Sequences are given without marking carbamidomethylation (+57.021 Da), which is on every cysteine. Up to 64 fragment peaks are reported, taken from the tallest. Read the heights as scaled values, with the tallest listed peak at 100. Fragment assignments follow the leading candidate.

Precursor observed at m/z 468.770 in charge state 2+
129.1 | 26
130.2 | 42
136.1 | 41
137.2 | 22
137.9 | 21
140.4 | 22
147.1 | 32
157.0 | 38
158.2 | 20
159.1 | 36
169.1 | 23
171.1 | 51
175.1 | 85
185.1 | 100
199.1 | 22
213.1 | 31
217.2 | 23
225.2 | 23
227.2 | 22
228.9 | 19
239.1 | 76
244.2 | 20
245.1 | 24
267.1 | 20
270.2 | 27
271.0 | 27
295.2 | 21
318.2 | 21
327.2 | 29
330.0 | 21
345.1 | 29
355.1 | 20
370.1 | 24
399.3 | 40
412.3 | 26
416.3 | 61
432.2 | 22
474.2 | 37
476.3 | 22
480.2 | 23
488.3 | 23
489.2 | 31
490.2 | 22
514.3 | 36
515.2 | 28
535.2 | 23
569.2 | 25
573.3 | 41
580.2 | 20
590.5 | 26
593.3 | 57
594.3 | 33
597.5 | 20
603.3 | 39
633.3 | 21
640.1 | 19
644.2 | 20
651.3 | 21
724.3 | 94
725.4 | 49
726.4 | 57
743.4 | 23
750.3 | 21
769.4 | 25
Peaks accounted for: 157.0 [y1-H2O], 175.1 [y1], 185.1 [a2], 213.1 [b2], 412.3 [y7^2], 480.2 [y4], 593.3 [y5], 724.3 [y6], 725.4 [y6+i]
Assignment: LVMLTFGR, probability 0.98
Mods: none | Molecular formula: C43H73N11O10S | Intensity explained: 24% | Protein match: Uncharacterized protein (Tery_3614, Q10YI8) | Species: Trichodesmium erythraeum | Observed mass: 935.525 Da | Stretches of unproven order: T5-G7

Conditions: Origin (species): Trichodesmium erythraeum IMS101. Recorded for this sample: strain: IMS101. Proteolysis: trypsin. MS instrument: Orbitrap Fusion. MS2 resolution: low (0.5 m/z tolerance).